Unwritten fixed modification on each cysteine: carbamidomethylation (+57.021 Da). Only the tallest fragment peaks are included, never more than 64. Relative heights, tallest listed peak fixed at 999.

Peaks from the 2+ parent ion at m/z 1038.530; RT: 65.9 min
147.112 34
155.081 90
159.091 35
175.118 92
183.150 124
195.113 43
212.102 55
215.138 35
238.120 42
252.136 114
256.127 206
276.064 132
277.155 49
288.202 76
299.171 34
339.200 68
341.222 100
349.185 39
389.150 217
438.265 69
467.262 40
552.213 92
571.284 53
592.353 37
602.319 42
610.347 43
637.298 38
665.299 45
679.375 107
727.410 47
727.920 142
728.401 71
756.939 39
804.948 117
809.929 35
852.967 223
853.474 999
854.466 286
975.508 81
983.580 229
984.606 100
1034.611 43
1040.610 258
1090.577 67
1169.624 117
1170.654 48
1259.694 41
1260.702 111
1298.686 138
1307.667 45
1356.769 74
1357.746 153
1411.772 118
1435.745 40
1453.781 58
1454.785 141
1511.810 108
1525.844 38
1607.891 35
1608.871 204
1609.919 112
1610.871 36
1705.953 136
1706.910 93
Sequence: CDLYLLEEGPPVTTVLTR
Conf.: 90%
Also possible: nothing close
Mods: only the fixed ones
Formula: C92H150N22O30S
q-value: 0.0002
Organism: Homo sapiens
Measured neutral mass: 2075.045 Da
Order taken from the database: C1-D2, P10-T17
Ions assigned: y1 (175.118); b2 (276.064); b3 (389.150); b4 (552.213); a5 (637.298); b5 (665.299); y9 (983.580); y10 (1040.610); y12 (1298.686); y13 (1411.772)

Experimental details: Species of origin: Homo sapiens. The sample: material: spermatozoa; clinical group: healthy normozoospermic fertile. Enzymatic digestion was performed using trypsin. Run on Q Exactive HF.